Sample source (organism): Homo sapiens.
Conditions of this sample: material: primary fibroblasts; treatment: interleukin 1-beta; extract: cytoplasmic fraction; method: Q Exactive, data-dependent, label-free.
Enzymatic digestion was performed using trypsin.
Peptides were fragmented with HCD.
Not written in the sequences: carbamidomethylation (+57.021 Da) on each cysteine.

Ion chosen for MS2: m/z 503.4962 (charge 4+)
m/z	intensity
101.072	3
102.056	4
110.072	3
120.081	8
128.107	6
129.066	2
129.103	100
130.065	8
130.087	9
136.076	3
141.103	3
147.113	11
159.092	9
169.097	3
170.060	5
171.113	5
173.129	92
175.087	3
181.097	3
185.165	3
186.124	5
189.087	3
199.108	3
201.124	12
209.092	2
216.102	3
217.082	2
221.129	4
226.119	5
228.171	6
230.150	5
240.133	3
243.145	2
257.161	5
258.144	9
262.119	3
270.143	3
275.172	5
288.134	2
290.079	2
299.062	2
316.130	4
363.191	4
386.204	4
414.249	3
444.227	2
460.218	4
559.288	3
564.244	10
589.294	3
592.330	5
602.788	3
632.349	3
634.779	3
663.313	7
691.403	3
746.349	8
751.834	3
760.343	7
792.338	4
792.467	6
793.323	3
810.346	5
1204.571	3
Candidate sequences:
  SLVKWESENKM[+15.9949]VCEQK (prob. 99%)
Chemical formula: C85H139N23O29S2 | Precursor error: +0.3 ppm | Explained intensity: 67% | Cleavages seen: 8 of 15 | Protein: Cellular retinoic acid-binding protein 2 (CRABP2, P29373) | Observed mass: 2009.956 Da
Fragment annotation:
101.072	3	imm. Q
102.056	4	imm. E
110.072	3	none
120.081	8	none
128.107	6	none
129.066	2	none
129.103	100	y1-18
130.065	8	none
130.087	9	y1-17
136.076	3	none
141.103	3	none
147.113	11	y1
159.092	9	imm. W
169.097	3	none
170.060	5	none
171.113	5	none
173.129	92	a2
175.087	3	none
181.097	3	none
185.165	3	none
186.124	5	none
189.087	3	none
199.108	3	none
201.124	12	b2
209.092	2	none
216.102	3	none
217.082	2	none
221.129	4	none
226.119	5	none
228.171	6	none
230.150	5	none
240.133	3	none
243.145	2	none
257.161	5	y2-18
258.144	9	y2-17
262.119	3	none
270.143	3	none
275.172	5	y2
288.134	2	none
290.079	2	none
299.062	2	none
316.130	4	none
363.191	4	none
386.204	4	y3-18
414.249	3	int. VKW
444.227	2	int. KWE
460.218	4	none
559.288	3	none
564.244	10	y4
589.294	3	none
592.330	5	none
602.788	3	y10-64(2+)
632.349	3	none
634.779	3	y10(2+)
663.313	7	y5
691.403	3	none
746.349	8	y6-64
751.834	3	none
760.343	7	y12-64(2+)
792.338	4	y12(2+)
792.467	6	none
793.323	3	y6-17
810.346	5	y6
1204.571	3	none